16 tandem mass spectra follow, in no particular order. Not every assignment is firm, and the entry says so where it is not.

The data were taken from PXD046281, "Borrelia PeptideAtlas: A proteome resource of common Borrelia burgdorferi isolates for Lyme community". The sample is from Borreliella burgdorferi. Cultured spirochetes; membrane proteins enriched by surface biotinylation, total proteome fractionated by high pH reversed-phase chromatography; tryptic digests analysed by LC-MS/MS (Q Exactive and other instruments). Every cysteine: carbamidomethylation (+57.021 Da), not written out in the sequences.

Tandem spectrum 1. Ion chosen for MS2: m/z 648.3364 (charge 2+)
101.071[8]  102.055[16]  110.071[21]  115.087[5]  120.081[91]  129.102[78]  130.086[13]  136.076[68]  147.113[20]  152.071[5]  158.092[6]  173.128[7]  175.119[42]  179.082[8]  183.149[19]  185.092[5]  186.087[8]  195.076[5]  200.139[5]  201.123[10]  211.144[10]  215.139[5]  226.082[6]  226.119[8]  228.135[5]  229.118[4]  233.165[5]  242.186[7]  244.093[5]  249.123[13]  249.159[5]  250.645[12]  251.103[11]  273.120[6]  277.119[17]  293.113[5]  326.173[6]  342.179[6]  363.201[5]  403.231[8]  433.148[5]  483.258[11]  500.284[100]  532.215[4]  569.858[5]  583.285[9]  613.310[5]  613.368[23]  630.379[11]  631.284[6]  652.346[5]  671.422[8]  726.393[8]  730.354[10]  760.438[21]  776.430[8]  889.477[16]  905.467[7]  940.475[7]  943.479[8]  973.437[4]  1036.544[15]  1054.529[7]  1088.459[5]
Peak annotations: none made
Putative peptide: unknown

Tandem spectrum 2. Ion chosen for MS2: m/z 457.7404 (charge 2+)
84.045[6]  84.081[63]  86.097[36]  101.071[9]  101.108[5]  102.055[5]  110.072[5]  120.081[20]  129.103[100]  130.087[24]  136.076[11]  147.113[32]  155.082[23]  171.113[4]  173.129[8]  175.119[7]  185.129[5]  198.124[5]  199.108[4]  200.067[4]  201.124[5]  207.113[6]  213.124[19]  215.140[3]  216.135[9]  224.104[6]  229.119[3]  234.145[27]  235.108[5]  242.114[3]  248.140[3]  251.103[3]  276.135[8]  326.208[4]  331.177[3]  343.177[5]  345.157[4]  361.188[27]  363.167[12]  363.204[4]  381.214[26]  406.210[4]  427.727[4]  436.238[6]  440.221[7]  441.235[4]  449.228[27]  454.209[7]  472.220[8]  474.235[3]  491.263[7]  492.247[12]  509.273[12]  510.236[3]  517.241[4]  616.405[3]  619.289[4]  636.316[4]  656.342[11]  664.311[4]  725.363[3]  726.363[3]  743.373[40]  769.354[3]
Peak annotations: none made
Putative peptide: no confident match

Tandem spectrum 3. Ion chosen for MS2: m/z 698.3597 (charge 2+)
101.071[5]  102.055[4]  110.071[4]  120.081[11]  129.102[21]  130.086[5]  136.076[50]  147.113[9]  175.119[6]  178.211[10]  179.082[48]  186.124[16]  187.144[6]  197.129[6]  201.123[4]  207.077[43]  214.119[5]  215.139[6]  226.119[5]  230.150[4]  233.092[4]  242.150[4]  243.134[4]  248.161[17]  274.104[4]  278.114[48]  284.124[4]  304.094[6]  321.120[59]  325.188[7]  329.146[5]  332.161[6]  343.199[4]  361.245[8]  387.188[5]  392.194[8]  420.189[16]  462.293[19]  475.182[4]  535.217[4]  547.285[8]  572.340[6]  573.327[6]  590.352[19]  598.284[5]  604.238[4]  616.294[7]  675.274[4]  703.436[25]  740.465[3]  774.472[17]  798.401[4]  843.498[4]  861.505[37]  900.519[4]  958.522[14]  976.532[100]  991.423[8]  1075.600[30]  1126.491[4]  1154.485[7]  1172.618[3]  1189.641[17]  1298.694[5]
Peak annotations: 101.07 (immonium Q) | 129.10 (y1-H2O) | 130.09 (y1-NH3) | 136.08 (immonium Y) | 147.11 (y1) | 187.14 (internal TI-CO) | 197.13 (internal TI-H2O) | 215.14 (internal TI) | 230.15 (y2-H2O) | 242.15 (internal IQ) | 248.16 (y2) | 274.10 (internal DSA) | 325.19 (internal IQT-H2O) | 343.20 (internal IQT) | 361.25 (y3) | 387.19 (internal DSAI) | 462.29 (y4) | 572.34 (y5-H2O) | 573.33 (y5-NH3) | 590.35 (y5) | 703.44 (y6) | 774.47 (y7) | 843.50 (y8-H2O) | 861.51 (y8) | 958.52 (y9-H2O) | 976.53 (y9) | 1075.60 (y10) | 1172.62 (y11-H2O)
Putative peptide: (+42.01)-YN(+0.98)VDSAIQTITK
How sure: 0.90
Not ruled out: none

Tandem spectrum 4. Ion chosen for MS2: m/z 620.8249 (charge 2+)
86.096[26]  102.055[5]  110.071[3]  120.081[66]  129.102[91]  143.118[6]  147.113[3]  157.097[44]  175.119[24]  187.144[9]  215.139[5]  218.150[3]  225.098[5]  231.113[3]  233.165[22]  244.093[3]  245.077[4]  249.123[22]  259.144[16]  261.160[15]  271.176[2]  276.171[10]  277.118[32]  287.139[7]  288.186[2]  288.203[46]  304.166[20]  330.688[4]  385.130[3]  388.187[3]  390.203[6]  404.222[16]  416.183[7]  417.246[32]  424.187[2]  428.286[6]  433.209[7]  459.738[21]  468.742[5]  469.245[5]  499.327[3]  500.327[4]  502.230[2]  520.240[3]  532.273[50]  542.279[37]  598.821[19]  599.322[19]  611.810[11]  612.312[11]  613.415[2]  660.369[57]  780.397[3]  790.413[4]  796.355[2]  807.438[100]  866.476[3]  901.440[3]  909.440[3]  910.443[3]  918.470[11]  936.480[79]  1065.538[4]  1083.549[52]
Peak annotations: 86.10 (immonium L/I) | 102.06 (immonium E) | 120.08 (immonium F) | 175.12 (y1) | 245.08 (internal DE) | 249.12 (internal FE-CO) | 271.18 (y2-NH3) | 276.17 (internal FK) | 277.12 (internal FE) | 288.20 (y2) | 330.69 (y5++) | 404.22 (y6++) | 417.25 (y3) | 424.19 (internal FEF) | 459.74 (y7-H2O++) | 468.74 (y7++) | 469.25 (y7++ 13C) | 520.24 (internal EFKD) | 532.27 (y4) | 542.28 (y8++) | 660.37 (y5) | 790.41 (y6-NH3) | 807.44 (y6) | 918.47 (y7-H2O) | 936.48 (y7) | 1065.54 (y8-H2O) | 1083.55 (y8)
Putative peptide: (+42.01)-IFEFKDELR at M+2
How sure: 0.90
Not ruled out: none

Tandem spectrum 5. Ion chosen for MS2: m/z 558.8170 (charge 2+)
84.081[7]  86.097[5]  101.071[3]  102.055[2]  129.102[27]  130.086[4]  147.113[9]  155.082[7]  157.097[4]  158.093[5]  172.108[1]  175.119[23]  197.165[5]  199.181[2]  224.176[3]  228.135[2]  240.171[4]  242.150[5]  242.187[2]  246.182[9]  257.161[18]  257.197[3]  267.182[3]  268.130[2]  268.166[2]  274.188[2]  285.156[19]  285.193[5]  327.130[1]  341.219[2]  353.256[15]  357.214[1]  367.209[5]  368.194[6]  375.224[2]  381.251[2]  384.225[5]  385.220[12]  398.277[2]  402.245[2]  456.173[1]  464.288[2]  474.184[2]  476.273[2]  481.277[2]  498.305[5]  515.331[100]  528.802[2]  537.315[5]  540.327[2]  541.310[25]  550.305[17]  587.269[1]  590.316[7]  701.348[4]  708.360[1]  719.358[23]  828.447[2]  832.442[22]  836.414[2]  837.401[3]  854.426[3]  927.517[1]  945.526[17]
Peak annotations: none made
Putative peptide: not identified

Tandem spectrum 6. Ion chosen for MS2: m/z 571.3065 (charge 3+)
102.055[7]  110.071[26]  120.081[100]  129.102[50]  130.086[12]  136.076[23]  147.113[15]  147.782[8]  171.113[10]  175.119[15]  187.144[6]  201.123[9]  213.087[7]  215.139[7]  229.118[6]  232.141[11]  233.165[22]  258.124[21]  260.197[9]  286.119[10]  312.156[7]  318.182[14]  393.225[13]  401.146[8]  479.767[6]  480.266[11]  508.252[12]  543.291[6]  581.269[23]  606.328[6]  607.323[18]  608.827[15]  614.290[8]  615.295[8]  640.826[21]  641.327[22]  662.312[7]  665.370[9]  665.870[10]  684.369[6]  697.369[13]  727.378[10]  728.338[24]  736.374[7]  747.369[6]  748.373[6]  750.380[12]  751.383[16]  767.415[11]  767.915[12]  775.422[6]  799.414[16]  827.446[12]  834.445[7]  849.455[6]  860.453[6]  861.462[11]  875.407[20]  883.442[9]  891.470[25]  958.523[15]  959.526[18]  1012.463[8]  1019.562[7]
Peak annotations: 120.08 (immonium F) | 171.11 (b2) | 175.12 (y1) | 318.18 (b3) | 393.23 (y3) | 508.25 (y4) | 607.32 (y5) | 608.83 (y12-CH4SO++) | 640.83 (y12++) | 641.33 (y12++ 13C) | 665.37 (y13-CH4SO++) | 665.87 (y13-CH4SO++ 13C) | 697.37 (y13++) | 767.42 (y15-CH4SO++) | 767.92 (y15-CH4SO++ 13C) | 799.41 (y15++) | 834.45 (y7) | 891.47 (y8) | 1019.56 (y9)
Putative peptide: IGFIGGM(+15.99)KGNIVDAFR at M+1
How sure: 0.99
Not ruled out: none

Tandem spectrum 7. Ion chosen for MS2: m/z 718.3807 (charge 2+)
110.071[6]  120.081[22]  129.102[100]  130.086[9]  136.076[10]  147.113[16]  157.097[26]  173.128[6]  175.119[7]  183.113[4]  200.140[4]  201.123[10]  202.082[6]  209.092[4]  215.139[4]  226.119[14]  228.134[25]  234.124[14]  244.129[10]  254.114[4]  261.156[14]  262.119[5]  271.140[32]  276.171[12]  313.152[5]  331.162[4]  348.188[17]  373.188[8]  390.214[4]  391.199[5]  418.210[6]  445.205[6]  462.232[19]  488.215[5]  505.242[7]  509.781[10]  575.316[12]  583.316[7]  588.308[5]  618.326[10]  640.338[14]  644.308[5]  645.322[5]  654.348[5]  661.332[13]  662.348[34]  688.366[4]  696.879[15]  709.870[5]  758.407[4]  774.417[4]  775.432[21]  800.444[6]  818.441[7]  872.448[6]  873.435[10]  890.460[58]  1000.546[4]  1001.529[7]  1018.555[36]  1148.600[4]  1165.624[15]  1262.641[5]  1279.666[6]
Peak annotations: 120.08 (immonium F) | 129.10 (y1-H2O) | 130.09 (y1-NH3) | 147.11 (y1) | 173.13 (internal IS-CO) | 183.11 (internal IS-H2O) | 200.14 (internal LN-CO) | 201.12 (internal IS) | 202.08 (internal NS) | 228.13 (internal LN) | 244.13 (y2-NH3) | 261.16 (y2) | 276.17 (internal FK) | 331.16 (y3-NH3) | 348.19 (y3) | 391.20 (internal N(+0.98)FK) | 445.21 (y4-NH3) | 462.23 (y4) | 509.78 (y9++) | 575.32 (y5) | 583.32 (y10++) | 588.31 (b10++) | 645.32 (b11++) | 662.35 (y6) | 709.87 (precursor-NH3++) | 758.41 (y7-NH3) | 775.43 (y7) | 872.45 (y8-H2O) | 873.44 (y8-NH3) | 890.46 (y8) | 1000.55 (y9-H2O) | 1001.53 (y9-NH3) | 1018.56 (y9) | 1148.60 (y10-NH3) | 1165.62 (y10) | 1262.64 (y11-H2O)
Putative peptide: (+42.01)-IN(+0.98)FKDISLNSNK
How sure: 0.65
Not ruled out: (+42.01)-INFKDISLNSNK at M+1 0.25

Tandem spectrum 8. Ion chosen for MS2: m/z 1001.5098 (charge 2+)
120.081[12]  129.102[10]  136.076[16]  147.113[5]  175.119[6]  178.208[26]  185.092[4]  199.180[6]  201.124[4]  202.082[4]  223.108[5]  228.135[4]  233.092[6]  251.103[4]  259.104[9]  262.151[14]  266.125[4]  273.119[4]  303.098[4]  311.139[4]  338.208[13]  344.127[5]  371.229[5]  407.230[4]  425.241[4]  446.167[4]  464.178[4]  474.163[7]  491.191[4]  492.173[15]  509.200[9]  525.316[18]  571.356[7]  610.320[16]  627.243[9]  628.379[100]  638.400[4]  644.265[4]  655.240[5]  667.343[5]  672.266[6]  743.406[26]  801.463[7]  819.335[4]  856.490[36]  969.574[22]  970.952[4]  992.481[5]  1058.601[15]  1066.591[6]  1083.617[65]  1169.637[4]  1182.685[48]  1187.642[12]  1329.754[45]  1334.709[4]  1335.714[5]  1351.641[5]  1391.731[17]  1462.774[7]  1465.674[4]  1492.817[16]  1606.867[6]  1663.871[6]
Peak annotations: 120.08 (immonium F) | 136.08 (immonium Y) | 175.12 (y1) | 223.11 (a2) | 228.14 (internal NL) | 233.09 (b2-H2O) | 251.10 (b2) | 259.10 (internal SGN) | 262.15 (y2) | 311.14 (internal YF) | 491.19 (b5-H2O) | 492.17 (b5-NH3) | 509.20 (b5) | 571.36 (y5) | 628.38 (y6) | 644.27 (a6) | 655.24 (b6-NH3) | 672.27 (b6) | 743.41 (y7) | 819.34 (b7) | 856.49 (y8) | 969.57 (y9) | 1066.59 (y10-NH3) | 1083.62 (y10) | 1182.69 (y11) | 1329.75 (y12) | 1492.82 (y13) | 1606.87 (y14) | 1663.87 (y15)
Putative peptide: YSSGNYFVNLLDGPLVSR at M+1
How sure: 0.90
Not ruled out: none

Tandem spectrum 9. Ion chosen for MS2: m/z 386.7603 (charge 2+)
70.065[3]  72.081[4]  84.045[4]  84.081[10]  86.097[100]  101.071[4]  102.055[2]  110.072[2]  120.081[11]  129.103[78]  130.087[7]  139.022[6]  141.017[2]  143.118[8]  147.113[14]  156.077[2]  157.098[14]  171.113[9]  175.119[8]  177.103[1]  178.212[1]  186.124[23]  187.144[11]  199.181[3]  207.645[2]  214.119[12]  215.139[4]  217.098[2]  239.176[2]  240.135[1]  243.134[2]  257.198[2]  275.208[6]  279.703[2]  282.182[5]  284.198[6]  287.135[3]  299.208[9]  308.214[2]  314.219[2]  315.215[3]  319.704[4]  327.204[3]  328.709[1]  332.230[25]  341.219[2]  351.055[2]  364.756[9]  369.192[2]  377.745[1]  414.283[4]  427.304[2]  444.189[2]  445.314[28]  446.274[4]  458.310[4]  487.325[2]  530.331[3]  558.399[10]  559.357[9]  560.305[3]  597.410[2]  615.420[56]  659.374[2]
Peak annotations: 84.08 (immonium K-NH3) | 86.10 (immonium L/I) | 129.10 (y1-H2O) | 130.09 (y1-NH3) | 143.12 (internal GL-CO) | 147.11 (y1) | 171.11 (internal GL) | 186.12 (internal GK) | 257.20 (y2-H2O) | 275.21 (y2) | 279.70 (y5++) | 284.20 (internal GLI) | 299.21 (internal IGK) | 308.21 (y6++) | 314.22 (y3-H2O) | 332.23 (y3) | 341.22 (internal GLIG) | 427.30 (y4-H2O) | 445.31 (y4) | 558.40 (y5) | 615.42 (y6)
Putative peptide: (+42.01)-LGLIGKK at M+2
How sure: 0.90
Not ruled out: none

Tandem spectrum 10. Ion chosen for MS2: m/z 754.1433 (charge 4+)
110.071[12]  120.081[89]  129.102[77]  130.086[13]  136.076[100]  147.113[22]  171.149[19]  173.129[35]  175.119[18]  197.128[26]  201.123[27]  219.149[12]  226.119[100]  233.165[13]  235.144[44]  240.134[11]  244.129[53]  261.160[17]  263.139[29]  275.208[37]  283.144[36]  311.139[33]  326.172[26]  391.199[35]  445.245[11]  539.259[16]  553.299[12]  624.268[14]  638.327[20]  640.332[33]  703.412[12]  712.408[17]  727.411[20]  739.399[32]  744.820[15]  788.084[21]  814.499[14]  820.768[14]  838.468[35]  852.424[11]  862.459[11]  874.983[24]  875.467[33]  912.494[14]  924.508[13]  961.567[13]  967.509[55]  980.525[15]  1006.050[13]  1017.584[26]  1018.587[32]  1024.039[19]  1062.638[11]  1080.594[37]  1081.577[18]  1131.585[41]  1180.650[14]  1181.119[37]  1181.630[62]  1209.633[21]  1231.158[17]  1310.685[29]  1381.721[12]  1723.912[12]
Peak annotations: 110.07 (immonium H) | 120.08 (immonium F) | 129.10 (y1-H2O) | 130.09 (y1-NH3) | 136.08 (immonium Y) | 147.11 (y1) | 275.21 (y2) | 553.30 (y4) | 640.33 (y5) | 739.40 (y6) | 820.77 (b22+++) | 838.47 (y7) | 862.46 (y15++) | 967.51 (y8) | 980.53 (y17++) | 1024.04 (y18++) | 1080.59 (y9) | 1131.59 (y20++) | 1181.12 (y21++) | 1181.63 (y21++ 13C) | 1209.63 (y10) | 1310.69 (y11) | 1381.72 (y12) | 1723.91 (y15)
Putative peptide: (+42.01)-SLFYVVTNSHVVDKATELEVVSYDKK at M+1
How sure: 0.90
Not ruled out: (+42.01)-SLFYVVTN(+0.98)SHVVDKATELEVVSYDKK 0.10

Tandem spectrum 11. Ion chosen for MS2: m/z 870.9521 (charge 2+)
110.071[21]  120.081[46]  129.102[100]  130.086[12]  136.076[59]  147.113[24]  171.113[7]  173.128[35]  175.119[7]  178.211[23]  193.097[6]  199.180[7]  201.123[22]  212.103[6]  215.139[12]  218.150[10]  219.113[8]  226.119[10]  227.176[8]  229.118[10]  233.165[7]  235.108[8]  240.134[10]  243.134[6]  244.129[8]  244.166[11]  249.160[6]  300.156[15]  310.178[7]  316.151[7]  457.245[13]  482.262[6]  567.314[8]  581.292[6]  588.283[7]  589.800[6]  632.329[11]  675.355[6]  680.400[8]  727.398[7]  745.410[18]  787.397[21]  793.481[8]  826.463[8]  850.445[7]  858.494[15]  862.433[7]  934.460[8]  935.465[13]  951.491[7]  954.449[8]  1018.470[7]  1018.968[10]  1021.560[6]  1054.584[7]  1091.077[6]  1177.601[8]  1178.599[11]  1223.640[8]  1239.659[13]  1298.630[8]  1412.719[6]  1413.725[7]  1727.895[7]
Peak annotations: none made
Putative peptide: no peptide assigned

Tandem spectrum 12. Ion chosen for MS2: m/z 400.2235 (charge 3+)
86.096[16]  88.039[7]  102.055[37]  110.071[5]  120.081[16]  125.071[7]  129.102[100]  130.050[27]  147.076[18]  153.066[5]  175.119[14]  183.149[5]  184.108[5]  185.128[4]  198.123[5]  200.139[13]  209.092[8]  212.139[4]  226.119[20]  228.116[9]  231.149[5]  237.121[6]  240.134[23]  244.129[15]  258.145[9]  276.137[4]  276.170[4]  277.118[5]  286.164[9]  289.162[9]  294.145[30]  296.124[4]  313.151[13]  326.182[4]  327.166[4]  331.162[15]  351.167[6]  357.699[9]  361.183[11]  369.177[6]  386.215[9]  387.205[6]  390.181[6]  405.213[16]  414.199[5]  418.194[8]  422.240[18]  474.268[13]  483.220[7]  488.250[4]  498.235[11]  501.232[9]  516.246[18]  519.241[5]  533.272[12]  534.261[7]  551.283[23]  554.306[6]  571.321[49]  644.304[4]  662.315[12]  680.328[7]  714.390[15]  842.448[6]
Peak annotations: none made
Putative peptide: not identified

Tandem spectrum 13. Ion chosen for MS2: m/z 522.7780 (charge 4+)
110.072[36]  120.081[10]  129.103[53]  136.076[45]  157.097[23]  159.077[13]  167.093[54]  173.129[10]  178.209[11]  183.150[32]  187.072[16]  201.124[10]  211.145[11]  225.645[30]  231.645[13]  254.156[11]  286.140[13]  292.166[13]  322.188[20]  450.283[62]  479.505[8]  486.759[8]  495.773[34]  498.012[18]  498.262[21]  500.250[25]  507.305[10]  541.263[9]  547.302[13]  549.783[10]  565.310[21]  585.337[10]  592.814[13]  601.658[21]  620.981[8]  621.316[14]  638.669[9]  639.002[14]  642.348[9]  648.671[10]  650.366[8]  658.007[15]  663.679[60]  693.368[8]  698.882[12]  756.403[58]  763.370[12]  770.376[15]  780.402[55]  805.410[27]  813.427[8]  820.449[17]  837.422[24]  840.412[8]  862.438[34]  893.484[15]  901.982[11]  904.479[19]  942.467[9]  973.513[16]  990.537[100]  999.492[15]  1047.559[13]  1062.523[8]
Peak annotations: none made
Putative peptide: unknown

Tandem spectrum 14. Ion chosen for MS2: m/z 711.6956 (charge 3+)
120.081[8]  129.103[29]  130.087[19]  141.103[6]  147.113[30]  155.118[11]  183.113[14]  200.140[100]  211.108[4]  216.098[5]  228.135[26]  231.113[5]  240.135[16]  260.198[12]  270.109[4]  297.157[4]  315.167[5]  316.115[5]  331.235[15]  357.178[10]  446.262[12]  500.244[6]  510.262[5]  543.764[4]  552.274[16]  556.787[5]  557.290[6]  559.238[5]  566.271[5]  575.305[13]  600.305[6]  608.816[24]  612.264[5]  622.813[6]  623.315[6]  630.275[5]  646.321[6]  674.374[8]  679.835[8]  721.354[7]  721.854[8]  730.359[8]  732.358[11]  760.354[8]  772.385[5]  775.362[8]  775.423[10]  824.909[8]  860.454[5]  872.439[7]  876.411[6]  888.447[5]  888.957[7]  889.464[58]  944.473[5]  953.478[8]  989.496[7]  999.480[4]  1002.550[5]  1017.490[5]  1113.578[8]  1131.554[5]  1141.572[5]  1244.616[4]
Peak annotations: none made
Putative peptide: unassigned

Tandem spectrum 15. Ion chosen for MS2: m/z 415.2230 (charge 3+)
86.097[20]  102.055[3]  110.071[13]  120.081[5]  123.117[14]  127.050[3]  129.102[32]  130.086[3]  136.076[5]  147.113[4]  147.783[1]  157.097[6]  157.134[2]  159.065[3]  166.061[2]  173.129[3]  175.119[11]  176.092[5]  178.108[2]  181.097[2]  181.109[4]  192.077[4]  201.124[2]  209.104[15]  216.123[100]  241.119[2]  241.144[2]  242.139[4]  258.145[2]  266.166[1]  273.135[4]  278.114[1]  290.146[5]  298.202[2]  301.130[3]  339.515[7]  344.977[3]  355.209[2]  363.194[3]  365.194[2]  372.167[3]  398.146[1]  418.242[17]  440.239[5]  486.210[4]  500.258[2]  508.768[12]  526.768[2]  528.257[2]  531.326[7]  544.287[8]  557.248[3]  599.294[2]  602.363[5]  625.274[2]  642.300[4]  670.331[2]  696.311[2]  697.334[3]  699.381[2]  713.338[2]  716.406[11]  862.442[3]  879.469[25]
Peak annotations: 86.10 (immonium L/I) | 110.07 (immonium H) | 136.08 (immonium Y) | 175.12 (y1) | 266.17 (y4++) | 290.15 (y2) | 339.52 (y8+++) | 363.19 (y9+++) | 372.17 (internal AHY) | 418.24 (y3) | 440.24 (y7++) | 486.21 (internal AHYN) | 500.26 (y8-NH3++) | 508.77 (y8++) | 531.33 (y4) | 544.29 (y9++) | 602.36 (y5) | 699.38 (y6-NH3) | 716.41 (y6) | 862.44 (y7-NH3) | 879.47 (y7)
Putative peptide: (+42.01)-IAHYNALKDR at M+1
How sure: 0.90
Not ruled out: none

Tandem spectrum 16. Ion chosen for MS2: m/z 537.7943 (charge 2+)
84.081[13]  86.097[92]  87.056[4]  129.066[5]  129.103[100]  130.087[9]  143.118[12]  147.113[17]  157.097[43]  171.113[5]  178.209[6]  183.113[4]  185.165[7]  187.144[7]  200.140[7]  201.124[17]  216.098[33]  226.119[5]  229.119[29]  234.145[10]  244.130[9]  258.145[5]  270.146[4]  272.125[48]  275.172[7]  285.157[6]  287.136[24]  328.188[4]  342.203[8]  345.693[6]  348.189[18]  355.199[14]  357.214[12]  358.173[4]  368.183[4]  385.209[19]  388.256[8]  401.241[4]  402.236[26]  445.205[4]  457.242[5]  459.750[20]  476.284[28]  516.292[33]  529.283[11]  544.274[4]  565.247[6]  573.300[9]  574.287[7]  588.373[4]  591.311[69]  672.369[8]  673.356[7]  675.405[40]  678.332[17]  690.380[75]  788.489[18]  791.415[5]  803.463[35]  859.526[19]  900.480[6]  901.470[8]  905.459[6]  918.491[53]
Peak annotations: 84.08 (immonium K-NH3) | 86.10 (immonium L/I) | 87.06 (immonium N) | 129.10 (y1-H2O) | 130.09 (y1-NH3) | 147.11 (y1) | 201.12 (internal DL-CO) | 229.12 (internal DL) | 234.15 (y2) | 244.13 (internal DK) | 328.19 (internal DLV) | 345.69 (y6++) | 348.19 (y3) | 358.17 (internal DKN) | 402.24 (y7++) | 445.21 (internal DKNS) | 457.24 (internal VDKN) | 459.75 (y8++) | 476.28 (y4) | 573.30 (y5-H2O) | 574.29 (y5-NH3) | 591.31 (y5) | 672.37 (y6-H2O) | 673.36 (y6-NH3) | 690.38 (y6) | 803.46 (y7) | 900.48 (y8-H2O) | 901.47 (y8-NH3) | 918.49 (y8)
Putative peptide: (+42.01)-LDLVDKNSK at M+1
How sure: 0.90
Not ruled out: none